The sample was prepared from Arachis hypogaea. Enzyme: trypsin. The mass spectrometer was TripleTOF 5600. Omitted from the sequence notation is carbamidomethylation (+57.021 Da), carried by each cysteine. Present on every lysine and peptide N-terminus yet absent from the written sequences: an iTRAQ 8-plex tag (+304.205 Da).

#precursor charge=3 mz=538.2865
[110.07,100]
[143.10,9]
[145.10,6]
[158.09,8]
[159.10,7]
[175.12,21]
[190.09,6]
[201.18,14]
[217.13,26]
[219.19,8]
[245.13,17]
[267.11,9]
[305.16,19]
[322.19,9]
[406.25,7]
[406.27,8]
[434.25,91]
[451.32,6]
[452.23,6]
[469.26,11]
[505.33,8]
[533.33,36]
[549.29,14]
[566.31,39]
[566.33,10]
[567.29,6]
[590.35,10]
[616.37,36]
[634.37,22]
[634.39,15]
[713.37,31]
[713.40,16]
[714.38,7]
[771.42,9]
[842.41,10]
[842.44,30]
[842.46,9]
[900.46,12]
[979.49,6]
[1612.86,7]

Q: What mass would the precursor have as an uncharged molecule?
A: 1611.838 Da, found by subtracting 1.00728 from the m/z and multiplying the difference by 3.

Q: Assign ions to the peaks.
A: 175.12 (y1 +R); 322.19 (y2 +F); 469.26 (y3 +F); 566.31 (y4 +P); 713.37 (y5 +F); 842.41 (y6 +E); 979.49 (y7 +H); 434.25 (b1 +E); 533.33 (b2 +V); 634.37 (b3 +T); 771.42 (b4 +H); 900.46 (b5 +E); 158.09 (y1-NH3); 305.16 (y2-NH3); 452.23 (y3-NH3); 549.29 (y4-NH3); 616.37 (b3-H2O); 505.33 (a2); 217.13 (internal FP-CO); 245.13 (internal FP); 267.11 (internal HE); 110.07 (Imm-H)

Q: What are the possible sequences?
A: EVTHEFPFFR
ID confidence: very strong